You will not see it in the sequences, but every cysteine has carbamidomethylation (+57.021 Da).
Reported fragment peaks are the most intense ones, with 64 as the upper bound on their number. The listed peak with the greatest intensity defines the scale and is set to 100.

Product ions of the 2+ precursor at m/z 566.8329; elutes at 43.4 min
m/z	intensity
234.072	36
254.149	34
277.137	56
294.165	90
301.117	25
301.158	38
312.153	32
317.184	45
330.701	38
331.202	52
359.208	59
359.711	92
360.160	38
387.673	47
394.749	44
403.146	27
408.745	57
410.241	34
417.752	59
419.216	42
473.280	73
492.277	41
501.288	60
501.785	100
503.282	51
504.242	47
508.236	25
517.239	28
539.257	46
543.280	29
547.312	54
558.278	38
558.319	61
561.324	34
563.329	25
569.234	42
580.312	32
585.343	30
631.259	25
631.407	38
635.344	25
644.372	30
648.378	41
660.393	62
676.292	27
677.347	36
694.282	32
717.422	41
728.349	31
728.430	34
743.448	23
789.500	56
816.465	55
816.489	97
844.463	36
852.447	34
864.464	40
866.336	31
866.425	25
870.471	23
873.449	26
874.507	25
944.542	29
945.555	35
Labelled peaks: 254.149 PVG internal | 277.137 b(2)-17 | 294.165 b(2) | 317.184 y(3) | 330.701 b(6)(2+) | 359.208 b(7)(2+) | 408.745 b(8)(2+) | 473.280 y(5) | 492.277 b(10)-18(2+) | 501.288 b(10)(2+) | 547.312 b(5) | 558.319 precursor-17(2+) | 660.393 b(6) | 717.422 b(7) | 816.489 b(8) | 944.542 b(9)
Best match: HRPVGLGVQGL, 0.99
Chemical formula: C50H85N17O13 | Theoretical neutral mass: 1131.6513 Da | Cleavages seen: 7 of 10 | Peptide ends: one end was not made by the enzyme | Residues whose order the peaks leave open: H1-R2, P3-G5

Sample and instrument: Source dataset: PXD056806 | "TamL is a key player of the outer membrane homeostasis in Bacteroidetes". Organism: Flavobacterium johnsoniae. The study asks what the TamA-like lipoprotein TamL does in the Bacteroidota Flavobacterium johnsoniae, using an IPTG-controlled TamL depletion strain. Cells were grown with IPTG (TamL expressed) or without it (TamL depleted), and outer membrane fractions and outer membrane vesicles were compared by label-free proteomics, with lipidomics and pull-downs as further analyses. Protein digestion was performed with trypsin. The data come from timsTOF Pro.